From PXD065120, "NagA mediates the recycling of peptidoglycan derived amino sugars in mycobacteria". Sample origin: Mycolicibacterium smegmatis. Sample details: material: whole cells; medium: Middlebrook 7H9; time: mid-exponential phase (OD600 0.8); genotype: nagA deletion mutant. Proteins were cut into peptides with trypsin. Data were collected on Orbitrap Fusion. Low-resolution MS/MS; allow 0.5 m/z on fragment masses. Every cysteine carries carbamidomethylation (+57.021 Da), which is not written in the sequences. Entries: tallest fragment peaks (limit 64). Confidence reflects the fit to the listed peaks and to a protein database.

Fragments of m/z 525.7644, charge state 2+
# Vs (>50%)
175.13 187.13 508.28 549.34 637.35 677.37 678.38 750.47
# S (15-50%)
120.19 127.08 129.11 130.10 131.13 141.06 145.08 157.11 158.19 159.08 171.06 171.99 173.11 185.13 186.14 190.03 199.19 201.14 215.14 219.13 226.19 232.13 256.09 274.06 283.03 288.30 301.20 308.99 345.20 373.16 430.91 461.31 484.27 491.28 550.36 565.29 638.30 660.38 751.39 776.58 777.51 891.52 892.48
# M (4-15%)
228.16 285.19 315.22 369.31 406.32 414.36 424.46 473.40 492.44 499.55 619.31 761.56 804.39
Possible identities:
1) DGQLEYLGR (prob. 0.99)
Molecular formula: C45H71N13O16; Monoisotopic mass: 1049.5142 Da; Explained intensity: 37%
Fragment matches: y1 = 175.13, y2 = 232.13, y3 = 345.20, y4 = 508.28, y5 = 637.35, y6 = 750.47, b2 = 173.11, b3 = 301.20, b4 = 414.36, y1-18 = 157.11, y2-17 = 215.14, y4-17 = 491.28, y5-18 = 619.31, b3-18 = 283.03, a2 = 145.08, y5 M+1 = 638.30, y6 M+1 = 751.39